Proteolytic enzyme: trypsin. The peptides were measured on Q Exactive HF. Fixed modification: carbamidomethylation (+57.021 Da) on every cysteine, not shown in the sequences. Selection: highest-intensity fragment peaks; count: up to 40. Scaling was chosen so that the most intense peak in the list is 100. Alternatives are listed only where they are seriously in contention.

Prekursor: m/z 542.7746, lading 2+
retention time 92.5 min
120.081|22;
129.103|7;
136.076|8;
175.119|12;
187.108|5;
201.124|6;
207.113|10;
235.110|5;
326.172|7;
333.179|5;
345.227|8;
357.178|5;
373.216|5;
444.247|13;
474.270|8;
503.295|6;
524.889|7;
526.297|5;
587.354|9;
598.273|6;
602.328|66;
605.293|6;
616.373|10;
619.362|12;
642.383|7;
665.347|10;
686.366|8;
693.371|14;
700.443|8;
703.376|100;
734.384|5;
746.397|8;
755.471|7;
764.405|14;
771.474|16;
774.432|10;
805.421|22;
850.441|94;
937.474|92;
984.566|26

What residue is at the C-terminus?
Arginine, written R.

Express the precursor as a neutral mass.
The value is 1083.535 Da, the product of (m/z − 1.00728) and 2.

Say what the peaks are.
120.081 imm F, 175.119 y1, 207.113 a2, 235.110 b2, 345.227 y3, 474.270 y4, 602.328 y6, 703.376 y7, 850.441 y8, 937.474 y9

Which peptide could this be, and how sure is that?
FSFTGAEGIR (almost certain, 99%)

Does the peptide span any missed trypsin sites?
Missed sites: 0.